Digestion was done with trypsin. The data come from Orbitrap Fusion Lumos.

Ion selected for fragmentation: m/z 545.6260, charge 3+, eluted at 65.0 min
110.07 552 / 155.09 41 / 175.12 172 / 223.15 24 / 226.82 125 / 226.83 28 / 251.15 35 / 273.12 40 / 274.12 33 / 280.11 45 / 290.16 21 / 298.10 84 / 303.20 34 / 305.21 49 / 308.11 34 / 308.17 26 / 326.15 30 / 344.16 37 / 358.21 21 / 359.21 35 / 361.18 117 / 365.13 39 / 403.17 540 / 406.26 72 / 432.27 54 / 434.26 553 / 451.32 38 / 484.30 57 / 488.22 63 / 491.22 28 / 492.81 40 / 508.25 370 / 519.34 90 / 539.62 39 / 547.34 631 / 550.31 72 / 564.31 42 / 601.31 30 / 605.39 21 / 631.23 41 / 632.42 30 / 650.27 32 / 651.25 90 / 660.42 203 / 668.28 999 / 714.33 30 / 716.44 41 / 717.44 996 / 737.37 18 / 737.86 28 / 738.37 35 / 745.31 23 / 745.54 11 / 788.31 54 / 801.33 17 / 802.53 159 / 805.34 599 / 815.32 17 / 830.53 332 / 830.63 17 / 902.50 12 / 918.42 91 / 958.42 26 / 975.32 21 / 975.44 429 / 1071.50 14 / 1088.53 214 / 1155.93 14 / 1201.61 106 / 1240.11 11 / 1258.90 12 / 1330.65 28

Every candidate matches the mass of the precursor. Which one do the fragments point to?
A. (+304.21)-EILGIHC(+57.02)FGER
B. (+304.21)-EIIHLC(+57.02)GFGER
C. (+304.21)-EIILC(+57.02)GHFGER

Answer: A

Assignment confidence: secure
Peak annotations: 175.12 = y1 +R, 361.18 = y3 +GE, 508.25 = y4 +F, 668.28 = y5 +C(+57.02), 805.34 = y6 +H, 403.17 = y6++, 918.42 = y7 +I, 975.44 = y8 +G, 488.22 = y8++, 1088.53 = y9 +L, 1201.61 = y10 +I, 601.31 = y10++, 434.26 = b1 +(+304.21)-E, 547.34 = b2 +I, 660.42 = b3 +L, 717.44 = b4 +G, 830.53 = b5 +I, 484.30 = b6++ +H, 564.31 = b7++ +C(+57.02), 344.16 = y3-NH3, 491.22 = y4-NH3, 650.27 = y5-H2O, 651.25 = y5-NH3, 788.31 = y6-NH3, 958.42 = y8-NH3, 1071.50 = y9-NH3, 406.26 = a1, 519.34 = a2, 632.42 = a3, 802.53 = a5, 539.62 = precursor-H2O+++, 223.15 = internal IH-CO, 251.15 = internal IH, 280.11 = internal C(+57.02)F-CO, 298.10 = internal HC(+57.02), 308.11 = internal C(+57.02)F, 308.17 = internal GIH, 365.13 = internal C(+57.02)FG, 110.07 = imm(H), 305.21 = tag ion